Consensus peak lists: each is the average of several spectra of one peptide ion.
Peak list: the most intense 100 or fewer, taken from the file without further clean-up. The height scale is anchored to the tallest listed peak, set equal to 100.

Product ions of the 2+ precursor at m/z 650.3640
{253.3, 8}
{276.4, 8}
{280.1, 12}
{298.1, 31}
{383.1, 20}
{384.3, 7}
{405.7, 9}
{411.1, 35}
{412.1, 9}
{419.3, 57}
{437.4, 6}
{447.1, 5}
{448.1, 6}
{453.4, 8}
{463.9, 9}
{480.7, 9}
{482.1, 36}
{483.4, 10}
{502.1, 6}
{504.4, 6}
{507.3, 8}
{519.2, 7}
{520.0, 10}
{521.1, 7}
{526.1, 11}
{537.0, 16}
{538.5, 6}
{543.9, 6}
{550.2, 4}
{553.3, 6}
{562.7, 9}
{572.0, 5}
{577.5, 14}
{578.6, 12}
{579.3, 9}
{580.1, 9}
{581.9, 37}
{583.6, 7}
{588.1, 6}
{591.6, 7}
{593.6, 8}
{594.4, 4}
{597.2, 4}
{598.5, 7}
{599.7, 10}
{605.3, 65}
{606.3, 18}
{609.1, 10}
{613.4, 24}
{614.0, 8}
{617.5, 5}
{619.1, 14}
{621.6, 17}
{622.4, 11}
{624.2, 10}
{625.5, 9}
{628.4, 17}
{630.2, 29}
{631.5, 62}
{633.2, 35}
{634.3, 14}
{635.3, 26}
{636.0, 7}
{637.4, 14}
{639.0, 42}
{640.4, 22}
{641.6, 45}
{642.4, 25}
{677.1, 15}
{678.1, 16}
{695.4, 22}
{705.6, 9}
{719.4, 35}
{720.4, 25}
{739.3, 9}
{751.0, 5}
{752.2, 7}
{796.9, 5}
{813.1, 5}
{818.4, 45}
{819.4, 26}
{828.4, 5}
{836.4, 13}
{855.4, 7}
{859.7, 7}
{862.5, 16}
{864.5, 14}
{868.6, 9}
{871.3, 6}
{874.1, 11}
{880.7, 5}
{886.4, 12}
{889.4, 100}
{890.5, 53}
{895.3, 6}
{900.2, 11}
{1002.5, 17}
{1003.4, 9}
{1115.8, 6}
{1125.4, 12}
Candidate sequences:
  SPLIAVNWPFR	0.99
Modified residues: none
Cleavages seen: 6 of 10
Taxon: Schizosaccharomyces pombe
Stretches of unproven order: S1-L3, P9-R11
Ion assignments:
mz,ion
280.1,b3-H2O
298.1,b3
411.1,b4
412.1,b4 isotope
419.3,y3
553.3,a6
605.3,y4
606.3,y4 isotope
641.6,precursor-H2O^2
695.4,b7
719.4,y5
818.4,y6
819.4,y6 isotope
864.5,b8-NH3
889.4,y7
890.5,y7 isotope
1002.5,y8
1003.4,y8 isotope

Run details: Derived from Schizosaccharomyces pombe. Ions fragmented via CID. Fragment tolerance: 0.5 m/z.